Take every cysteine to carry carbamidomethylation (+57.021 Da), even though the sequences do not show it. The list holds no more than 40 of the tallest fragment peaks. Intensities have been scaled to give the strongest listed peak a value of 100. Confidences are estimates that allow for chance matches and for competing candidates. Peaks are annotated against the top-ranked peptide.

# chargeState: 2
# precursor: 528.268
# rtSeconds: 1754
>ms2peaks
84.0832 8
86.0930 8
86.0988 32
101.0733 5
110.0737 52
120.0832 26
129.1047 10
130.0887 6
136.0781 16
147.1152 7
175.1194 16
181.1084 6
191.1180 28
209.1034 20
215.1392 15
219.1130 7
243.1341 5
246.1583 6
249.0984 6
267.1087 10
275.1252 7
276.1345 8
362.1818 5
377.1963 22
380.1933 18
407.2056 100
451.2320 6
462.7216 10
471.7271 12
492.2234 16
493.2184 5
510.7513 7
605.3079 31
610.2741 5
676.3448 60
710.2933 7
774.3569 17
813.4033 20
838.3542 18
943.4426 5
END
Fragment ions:
110.0737 H immonium
175.1194 y1
181.1084 HA-CO internal
209.1034 HA internal
215.1392 a2
243.1341 b2
249.0984 EH-H2O internal
267.1087 EH internal
362.1818 b3-H2O
377.1963 y3
380.1933 b3
407.2056 y7++
451.2320 b4
462.7216 y8-H2O++
471.7271 y8++
492.2234 y4
605.3079 y5
676.3448 y6
813.4033 y7
First choice: LEHAIDAMR
Certainty: confident
Modifications: none
Formula: C44H74N14O14S
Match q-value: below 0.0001
Protein: phosphoenolpyruvate--protein phosphotransferase (ptsP, A0ABX6EKM0)
Position in protein: 220-228

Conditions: The sample was taken from Methylocystis hydrogenophila. The sample: strain: SC2; material: cells. The proteins were cleaved with trypsin. MS/MS acquired on Q Exactive.